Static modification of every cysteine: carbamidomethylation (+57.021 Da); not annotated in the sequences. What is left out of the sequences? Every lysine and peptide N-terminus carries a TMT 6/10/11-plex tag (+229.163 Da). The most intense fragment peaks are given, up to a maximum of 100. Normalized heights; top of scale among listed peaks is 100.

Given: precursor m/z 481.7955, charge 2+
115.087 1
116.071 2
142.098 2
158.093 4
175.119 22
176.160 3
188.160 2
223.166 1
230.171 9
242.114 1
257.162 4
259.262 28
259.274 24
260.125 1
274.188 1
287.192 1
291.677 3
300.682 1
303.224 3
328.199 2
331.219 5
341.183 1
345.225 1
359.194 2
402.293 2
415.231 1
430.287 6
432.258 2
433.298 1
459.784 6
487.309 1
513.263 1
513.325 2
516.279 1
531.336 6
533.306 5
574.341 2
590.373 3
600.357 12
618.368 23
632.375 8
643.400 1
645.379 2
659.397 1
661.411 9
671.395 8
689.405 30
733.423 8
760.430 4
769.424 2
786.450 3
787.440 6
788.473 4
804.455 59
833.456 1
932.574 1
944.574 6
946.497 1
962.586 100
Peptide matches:
* TVTSAVR (confident, 99%)
Molecular formula: C38[13C]4H76N11[15N]O13; Theoretical neutral mass: 961.5759 Da; Precursor mass error: +0.5 ppm; Share of listed intensity explained: 61%; Bonds covered: 6 of 6; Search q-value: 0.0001; Species: Bacillus subtilis; Stretches of unproven order: none
Matched peaks: {"y1": 175.119, "y2": 274.188, "y3": 345.225, "y4": 432.258, "y5": 533.306, "y6": 632.375, "b1": 331.219, "b2": 430.287, "b3": 531.336, "b4": 618.368, "b5": 689.405, "b6": 788.473, "y1-NH3": 158.093, "y2-NH3": 257.162, "y3-NH3": 328.199, "y4-NH3": 415.231, "y5-NH3": 516.279, "b3-H2O": 513.325, "b4-H2O": 600.357, "b5-H2O": 671.395, "a1": 303.224, "a2": 402.293, "a4": 590.373, "a5": 661.411, "precursor": 962.586, "int TSA-H2O": 242.114, "int TSA": 260.125, "int VTSA": 359.194, "tag ion": 230.171}

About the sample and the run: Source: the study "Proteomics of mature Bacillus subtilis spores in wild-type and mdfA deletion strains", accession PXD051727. In terms of species, the sample is from Bacillus subtilis PY79. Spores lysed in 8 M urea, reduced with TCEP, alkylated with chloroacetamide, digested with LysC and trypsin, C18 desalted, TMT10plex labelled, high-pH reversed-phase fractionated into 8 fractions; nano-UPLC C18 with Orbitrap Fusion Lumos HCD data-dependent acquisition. Conditions of this sample: strain: PY79; material: mature spores; extract: high pH reversed-phase peptide fraction; fraction: 4. Peptides were generated by digestion with trypsin.